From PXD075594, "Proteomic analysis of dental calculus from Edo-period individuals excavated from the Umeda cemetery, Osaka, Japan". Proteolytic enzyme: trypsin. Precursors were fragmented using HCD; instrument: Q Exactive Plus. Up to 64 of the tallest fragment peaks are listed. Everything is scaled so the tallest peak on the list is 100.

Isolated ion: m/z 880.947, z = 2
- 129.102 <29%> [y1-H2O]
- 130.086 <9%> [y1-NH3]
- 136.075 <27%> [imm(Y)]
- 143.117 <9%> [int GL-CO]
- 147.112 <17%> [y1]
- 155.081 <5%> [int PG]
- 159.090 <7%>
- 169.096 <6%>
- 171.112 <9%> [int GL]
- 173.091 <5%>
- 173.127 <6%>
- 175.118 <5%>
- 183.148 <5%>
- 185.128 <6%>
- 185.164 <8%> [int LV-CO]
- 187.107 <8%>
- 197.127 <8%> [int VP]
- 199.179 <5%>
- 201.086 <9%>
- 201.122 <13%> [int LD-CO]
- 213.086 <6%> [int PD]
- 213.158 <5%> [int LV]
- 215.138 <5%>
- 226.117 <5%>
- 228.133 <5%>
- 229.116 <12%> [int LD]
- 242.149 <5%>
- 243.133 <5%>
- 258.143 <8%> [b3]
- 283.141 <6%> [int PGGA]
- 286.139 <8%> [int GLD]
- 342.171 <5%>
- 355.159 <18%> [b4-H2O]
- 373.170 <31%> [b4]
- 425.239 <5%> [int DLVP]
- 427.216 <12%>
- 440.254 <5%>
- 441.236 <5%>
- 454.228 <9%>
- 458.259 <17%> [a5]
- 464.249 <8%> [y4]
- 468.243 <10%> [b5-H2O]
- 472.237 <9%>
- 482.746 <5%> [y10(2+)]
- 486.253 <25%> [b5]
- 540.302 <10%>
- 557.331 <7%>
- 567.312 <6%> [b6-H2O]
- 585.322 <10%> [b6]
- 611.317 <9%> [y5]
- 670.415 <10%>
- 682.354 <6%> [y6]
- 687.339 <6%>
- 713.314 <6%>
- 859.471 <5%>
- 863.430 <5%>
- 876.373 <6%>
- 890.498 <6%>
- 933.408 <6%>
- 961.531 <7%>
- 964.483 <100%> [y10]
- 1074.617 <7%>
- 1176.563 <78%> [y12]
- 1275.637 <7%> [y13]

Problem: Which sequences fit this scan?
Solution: SGLDLVPDPGGAAFYGPK (99%)